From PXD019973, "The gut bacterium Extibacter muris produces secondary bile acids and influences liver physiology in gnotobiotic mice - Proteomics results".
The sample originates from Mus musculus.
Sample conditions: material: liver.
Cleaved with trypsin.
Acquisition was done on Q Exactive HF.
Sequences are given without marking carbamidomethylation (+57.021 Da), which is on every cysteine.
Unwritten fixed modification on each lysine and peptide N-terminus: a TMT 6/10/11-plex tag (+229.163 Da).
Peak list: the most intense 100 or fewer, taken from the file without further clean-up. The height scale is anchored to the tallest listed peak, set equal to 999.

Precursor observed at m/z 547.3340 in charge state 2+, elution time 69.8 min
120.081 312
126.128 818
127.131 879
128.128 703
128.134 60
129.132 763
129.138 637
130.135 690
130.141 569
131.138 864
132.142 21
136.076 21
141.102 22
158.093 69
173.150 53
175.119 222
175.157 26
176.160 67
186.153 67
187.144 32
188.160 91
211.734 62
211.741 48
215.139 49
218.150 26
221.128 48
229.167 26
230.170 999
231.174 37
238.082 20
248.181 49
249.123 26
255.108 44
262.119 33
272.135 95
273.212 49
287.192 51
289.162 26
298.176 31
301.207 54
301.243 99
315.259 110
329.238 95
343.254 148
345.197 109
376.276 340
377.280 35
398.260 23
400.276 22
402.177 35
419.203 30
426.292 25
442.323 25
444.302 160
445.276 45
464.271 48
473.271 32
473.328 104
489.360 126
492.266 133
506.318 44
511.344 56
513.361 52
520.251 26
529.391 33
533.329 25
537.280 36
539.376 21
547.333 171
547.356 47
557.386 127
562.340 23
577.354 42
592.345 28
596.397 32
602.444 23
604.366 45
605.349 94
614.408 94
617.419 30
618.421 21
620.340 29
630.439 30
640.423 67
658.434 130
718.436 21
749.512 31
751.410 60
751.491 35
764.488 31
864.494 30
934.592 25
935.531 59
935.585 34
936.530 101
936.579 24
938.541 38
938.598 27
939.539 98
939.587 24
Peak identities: immonium F 120.081, reporter ion 126.128, reporter ion 127.131, reporter ion 128.128, reporter ion 128.134, reporter ion 129.132, reporter ion 129.138, reporter ion 130.135, reporter ion 130.141, reporter ion 131.138, reporter ion isotope 132.142, y1-NH3 158.093, y1 175.119, intact tag 230.170, intact tag isotope 231.174, y2-NH3 272.135, y2 289.162, a1 315.259, b1 343.254, y3-NH3 419.203, b2-H2O 426.292, b2 444.302, y4-NH3 520.251, a3 529.391, y4 537.280, b3-H2O 539.376, precursor^2 547.333, b3 557.386, a4 630.439, b4-H2O 640.423, b4 658.434, y6 751.410
Peptide: LTLTFNR
Conf.: 99%
Formula: C47[13C]4H85N12[15N]O13
Bond coverage: 6 of 6
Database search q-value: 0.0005
Protein: ATP synthase F(1) complex subunit gamma, mitochondrial (Atp5f1c, Q91VR2)
Residues whose order the peaks leave open: none